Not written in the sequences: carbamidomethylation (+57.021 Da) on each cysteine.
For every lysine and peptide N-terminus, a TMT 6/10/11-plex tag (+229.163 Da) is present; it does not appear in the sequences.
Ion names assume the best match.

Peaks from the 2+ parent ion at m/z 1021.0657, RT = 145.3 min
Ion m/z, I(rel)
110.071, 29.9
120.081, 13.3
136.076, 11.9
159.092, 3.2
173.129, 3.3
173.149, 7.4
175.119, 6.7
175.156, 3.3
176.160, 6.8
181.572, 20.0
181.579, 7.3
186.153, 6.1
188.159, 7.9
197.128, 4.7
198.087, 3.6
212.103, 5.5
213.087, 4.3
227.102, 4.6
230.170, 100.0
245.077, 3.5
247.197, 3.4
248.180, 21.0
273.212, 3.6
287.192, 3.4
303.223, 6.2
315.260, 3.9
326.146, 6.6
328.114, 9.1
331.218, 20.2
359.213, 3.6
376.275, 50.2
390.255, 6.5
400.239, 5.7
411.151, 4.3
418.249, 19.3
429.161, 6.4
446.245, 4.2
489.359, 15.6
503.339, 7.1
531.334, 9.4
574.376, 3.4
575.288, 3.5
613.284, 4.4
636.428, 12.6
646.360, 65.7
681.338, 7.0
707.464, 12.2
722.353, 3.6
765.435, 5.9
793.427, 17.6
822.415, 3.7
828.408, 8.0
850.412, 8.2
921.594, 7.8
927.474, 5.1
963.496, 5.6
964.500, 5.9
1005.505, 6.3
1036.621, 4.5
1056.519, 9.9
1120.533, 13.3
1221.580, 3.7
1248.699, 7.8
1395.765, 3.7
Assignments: 230.170 cleaved tag, 646.360 b4, 376.275 y1, 331.218 b1, 418.249 b2, 793.427 b5, 489.359 y2, 120.081 immonium F, 1120.533 b8, 636.428 y3, 707.464 y4, 531.334 b3, 328.114 internal PDD, 921.594 y6, 1248.699 y9, 503.339 a3, 390.255 a2, 429.161 internal PDDT, 1005.505 b7, 303.223 a1, 765.435 a5, 400.239 b2-H2O, 1036.621 y7, 613.284 internal PDDTLA, 213.087 internal PD, 1395.765 y10, 1221.580 b9
Interpretation: TSIDFPDDTLAFIK, firm, 99%
Modified residues: only the fixed ones
Chemical formula: C89[13C]8H151N17[15N]2O28
Theoretical neutral mass: 2040.1185 Da
Explained intensity: 63%
Bond coverage: 12 of 13
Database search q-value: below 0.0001
From protein: Semaphorin-6D (Sema6d, Q76KF0)
Location: 381-394
Order taken from the database: P6-D7

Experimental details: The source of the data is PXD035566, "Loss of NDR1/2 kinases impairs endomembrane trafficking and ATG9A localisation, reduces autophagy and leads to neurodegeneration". Organism(s): Mus musculus. The sample: strain: C57BL/6J background; material: hippocampus; time: postnatal day 20; extract: total proteome (phospho-enrichment flow-through), high-pH reversed-phase fraction; tmt mix: 5 control and 5 Ndr1/2 double knockout hippocampi; fraction: high-pH fraction 4. Enzymatic digestion was performed using trypsin. Instrument: Orbitrap Eclipse (fragmentation by HCD).